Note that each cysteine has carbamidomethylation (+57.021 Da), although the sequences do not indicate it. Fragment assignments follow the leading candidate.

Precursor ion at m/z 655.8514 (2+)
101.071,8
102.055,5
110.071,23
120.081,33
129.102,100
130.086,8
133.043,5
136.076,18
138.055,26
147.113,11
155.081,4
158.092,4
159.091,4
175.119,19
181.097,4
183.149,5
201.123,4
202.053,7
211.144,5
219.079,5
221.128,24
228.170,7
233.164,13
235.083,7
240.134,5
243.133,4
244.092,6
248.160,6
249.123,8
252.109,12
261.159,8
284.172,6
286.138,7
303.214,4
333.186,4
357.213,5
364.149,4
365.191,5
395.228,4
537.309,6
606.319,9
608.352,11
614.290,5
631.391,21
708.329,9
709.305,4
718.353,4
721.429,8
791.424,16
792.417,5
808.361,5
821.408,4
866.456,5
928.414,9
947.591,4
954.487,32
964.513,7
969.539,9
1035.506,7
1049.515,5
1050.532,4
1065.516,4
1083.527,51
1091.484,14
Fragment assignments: 175.119 = y1 +R, 631.391 = y5, 791.424 = y6 +C, 954.487 = y7 +Y, 1083.527 = y8 +E, 606.319 = y9 2+ +K, 228.170 = b2 +VK, 357.213 = b3 +E, 158.092 = y1-NH3, 1065.516 = y8-H2O, 211.144 = b2-NH3, 102.055 = imm. E, 120.081 = imm. F, 133.043 = imm. C(cam), 136.076 = imm. Y
First choice: VKEYCPLVFR (confident, 99%)
PTMs: only the fixed ones
Share of listed intensity explained: 34%
Backbone bonds with an ion: 6 of 9
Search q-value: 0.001
Organism: Mytilus edulis

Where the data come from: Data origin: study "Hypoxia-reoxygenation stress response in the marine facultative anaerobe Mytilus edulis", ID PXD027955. Sample from Mytilus edulis. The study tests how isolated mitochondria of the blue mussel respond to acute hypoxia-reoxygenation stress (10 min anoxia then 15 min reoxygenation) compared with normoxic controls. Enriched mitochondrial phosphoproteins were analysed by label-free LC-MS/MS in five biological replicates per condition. Sample conditions: material: digestive gland mitochondria; extract: phosphoprotein enrichment; treatment: hypoxia-reoxygenation (10 min anoxia, 15 min reoxygenation). The digesting enzyme was trypsin. The spectra were recorded on Q Exactive.